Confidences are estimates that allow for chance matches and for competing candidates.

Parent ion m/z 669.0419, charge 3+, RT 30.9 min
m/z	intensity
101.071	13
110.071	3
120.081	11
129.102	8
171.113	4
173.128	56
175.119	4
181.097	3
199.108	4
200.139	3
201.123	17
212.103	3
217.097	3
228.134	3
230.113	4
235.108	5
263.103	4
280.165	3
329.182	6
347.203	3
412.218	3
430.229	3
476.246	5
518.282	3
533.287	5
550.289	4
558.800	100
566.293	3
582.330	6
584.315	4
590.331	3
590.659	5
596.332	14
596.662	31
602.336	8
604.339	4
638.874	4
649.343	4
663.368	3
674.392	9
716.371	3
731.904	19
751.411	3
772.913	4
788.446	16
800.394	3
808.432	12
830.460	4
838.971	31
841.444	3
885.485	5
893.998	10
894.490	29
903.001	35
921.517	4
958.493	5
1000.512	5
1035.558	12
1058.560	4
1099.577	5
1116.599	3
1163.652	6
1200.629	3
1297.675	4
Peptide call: TVQTLDALKNLGFKEATR
Probability: 99%
PTMs: none; Elemental formula: C88H149N25O28; Monoisotopic mass: 2004.1004 Da; Intensity explained: 58%; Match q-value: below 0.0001; Protein: DNA-directed RNA polymerase subunit beta' (rpoC, B2UQY1); Location: 628-645; Precursor neutral mass: 2004.104 Da; Order taken from the database: T1-V2, A16-T17
Explained peaks: 101.071 imm Q; 120.081 imm F; 171.113 int. LG; 173.128 a2+; 175.119 y1+; 200.139 int. VQ-CO; 201.123 b2+; 228.134 int. VQ; 230.113 y4-NH3++; 329.182 b3+; 347.203 y3+; 412.218 b4-H2O+; 430.229 b4+; 476.246 y4+; 518.282 y9++; 582.330 y10++; 602.336 y16+++; 604.339 y5+; 638.874 y11++; 663.368 prec-NH3+++; 674.392 y12++; 731.904 y13++; 751.411 y6+; 788.446 y14++; 808.432 y7+; 830.460 y15-NH3++; 838.971 y15++; 893.998 y16-H2O++; 894.490 y16-NH3++; 903.001 y16++; 921.517 y8+; 1035.558 y9+; 1163.652 y10+

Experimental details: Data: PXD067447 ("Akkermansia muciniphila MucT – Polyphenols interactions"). The biological source of the sample is Akkermansia muciniphila ATCC BAA-835. Protease for the digest: trypsin. Acquisition: HCD on Orbitrap Exploris 480.